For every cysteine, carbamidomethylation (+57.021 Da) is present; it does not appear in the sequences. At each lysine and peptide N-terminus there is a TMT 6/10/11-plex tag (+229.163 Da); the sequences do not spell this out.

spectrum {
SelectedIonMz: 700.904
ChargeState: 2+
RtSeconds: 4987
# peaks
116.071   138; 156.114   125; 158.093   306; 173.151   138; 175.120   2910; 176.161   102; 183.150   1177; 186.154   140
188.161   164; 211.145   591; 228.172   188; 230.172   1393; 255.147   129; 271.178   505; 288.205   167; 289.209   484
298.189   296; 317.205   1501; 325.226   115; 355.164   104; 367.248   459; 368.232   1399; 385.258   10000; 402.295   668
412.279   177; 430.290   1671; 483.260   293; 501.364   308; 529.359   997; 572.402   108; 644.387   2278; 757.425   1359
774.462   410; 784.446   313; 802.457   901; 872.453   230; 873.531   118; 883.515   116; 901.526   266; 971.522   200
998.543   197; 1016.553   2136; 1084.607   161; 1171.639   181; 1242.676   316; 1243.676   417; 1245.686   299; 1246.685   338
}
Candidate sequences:
* SLVDGTVDPIR - 99%
Modified residues: only the fixed ones
Formula: C58[13C]4H106N15[15N]O20
Explained intensity: 91%
Bond coverage: 9 of 10
Protein match: Basic membrane lipoprotein (Dhaf_2259, B8FSS9)
Position in protein: 354-364
Species: Desulfitobacterium hafniense
Observed mass: 1399.793 Da
Residues the ladder does not order: G5-T6
Fragment annotation:
  158.093 y1-NH3
  175.120 y1
  183.150 int. PI-CO
  211.145 int. PI
  230.172 tag ion
  271.178 y2-NH3
  288.205 y2
  289.209 a1
  317.205 b1
  367.248 y3-H2O
  368.232 y3-NH3
  385.258 y3
  402.295 a2
  412.279 b2-H2O
  430.290 b2
  483.260 y4-NH3
  501.364 a3
  529.359 b3
  644.387 b4
  757.425 y7
  774.462 a6
  784.446 b6-H2O
  802.457 b6
  872.453 y8
  873.531 a7
  883.515 b7-H2O
  901.526 b7
  971.522 y9
  998.543 b8-H2O
  1016.553 b8
  1084.607 y10

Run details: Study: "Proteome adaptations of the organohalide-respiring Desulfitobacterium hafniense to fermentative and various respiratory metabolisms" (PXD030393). The sample derives from Desulfitobacterium hafniense DCB-2. The sample: strain: DCB-2; material: cells; extract: OFF-Gel peptide fraction; fraction: 01. Digestion of the proteins employed trypsin. Mass spectrometer Orbitrap Fusion Lumos, fragmentation HCD.